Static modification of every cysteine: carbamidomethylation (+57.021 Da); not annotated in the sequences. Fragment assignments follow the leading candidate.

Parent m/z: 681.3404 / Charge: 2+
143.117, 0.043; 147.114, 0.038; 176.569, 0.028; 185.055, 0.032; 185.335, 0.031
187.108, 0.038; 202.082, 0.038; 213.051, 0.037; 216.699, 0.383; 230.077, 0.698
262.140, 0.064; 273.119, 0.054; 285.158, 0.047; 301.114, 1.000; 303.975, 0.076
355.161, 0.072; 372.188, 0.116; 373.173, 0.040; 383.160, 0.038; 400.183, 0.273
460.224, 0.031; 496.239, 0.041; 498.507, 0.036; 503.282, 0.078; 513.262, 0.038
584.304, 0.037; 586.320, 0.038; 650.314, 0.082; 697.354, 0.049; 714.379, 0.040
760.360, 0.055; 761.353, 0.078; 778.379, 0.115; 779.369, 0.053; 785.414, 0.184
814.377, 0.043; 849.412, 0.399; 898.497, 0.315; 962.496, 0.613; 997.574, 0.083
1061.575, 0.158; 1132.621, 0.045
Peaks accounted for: y1 147.114; a2 202.082; b2-NH3 213.051; b2 230.077; y2 262.140; a3 273.119; int(NAV) 285.158; b3 301.114; y3-H2O 372.188; y3-NH3 373.173; b4-NH3 383.160; b4 400.183; int(LAQM(ox)) 460.224; b5-NH3 496.239; y4 503.282; b5 513.262; b6 584.304; y5-CH4SO 586.320; y5 650.314; y6-CH4SO 714.379; y6-H2O 760.360; y6-NH3 761.353; y6 778.379; y7-CH4SO 785.414; y7 849.412; y8-CH4SO 898.497; y8 962.496; y9-CH4SO 997.574; y9 1061.575
Interpretation: DNAVLAQM(ox)LQDK
Certainty: firm
Chemical formula: C56H96N16O21S | Calculated mass: 1360.6657 Da | Matched intensity: 84% | Cleavages seen: 9 of 11 | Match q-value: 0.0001 | Protein: Syntaxin-binding protein 1 (stxbp1b, A2BGE0) | Protein positions: 197-208 | Taxon: Danio rerio

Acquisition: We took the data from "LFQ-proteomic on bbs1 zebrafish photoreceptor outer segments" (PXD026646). Organism of origin: Danio rerio. Recorded for this sample: material: photoreceptor outer segments (retina); genotype: bbs1 knockout; time: adult, 5 months; extract: sucrose gradient enriched outer segments. Proteins were digested with trypsin. Instrument and fragmentation method: Q Exactive HF, HCD.